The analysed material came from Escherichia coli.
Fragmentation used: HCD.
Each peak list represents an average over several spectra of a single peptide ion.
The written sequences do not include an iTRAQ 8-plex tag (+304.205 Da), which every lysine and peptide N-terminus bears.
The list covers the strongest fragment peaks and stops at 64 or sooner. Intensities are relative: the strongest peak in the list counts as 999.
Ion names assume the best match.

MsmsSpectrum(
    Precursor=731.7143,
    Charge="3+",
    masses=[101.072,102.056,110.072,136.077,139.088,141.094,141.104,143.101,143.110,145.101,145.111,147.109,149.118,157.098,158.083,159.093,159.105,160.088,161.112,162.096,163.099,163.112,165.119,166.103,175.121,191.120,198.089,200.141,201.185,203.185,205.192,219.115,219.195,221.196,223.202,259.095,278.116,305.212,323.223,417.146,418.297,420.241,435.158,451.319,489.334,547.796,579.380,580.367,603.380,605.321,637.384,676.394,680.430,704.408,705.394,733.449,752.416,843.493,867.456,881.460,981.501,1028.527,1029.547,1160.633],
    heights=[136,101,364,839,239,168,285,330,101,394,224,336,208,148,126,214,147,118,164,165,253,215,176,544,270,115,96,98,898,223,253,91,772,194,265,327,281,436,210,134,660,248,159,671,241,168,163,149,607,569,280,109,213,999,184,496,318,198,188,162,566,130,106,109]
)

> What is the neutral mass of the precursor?
Applying (m/z − 1.00728) × 3 yields 2192.121 Da.

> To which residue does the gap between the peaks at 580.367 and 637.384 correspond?
A gap of 57.017 fits glycine (G), residue mass 57.021.

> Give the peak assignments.
- 451.319: y1
- 580.367: y2
- 637.384: y3
- 752.416: y4
- 881.460: y5
- 1028.527: y6
- 420.241: b1
- 605.321: b3
- 704.408: b4
- 867.456: b5
- 981.501: b6
- 676.394: a4
- 101.072: imm(Q)
- 102.056: imm(E)
- 136.077: imm(Y)
- 305.212: whole tag
- 1029.547: y6 13C

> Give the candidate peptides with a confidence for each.
DGQVYNIAFEN[Deamidated]GEK
P(correct): 0.99

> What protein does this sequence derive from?
DNA topoisomerase 4 subunit B (parE, P20083), residues 133 to 146.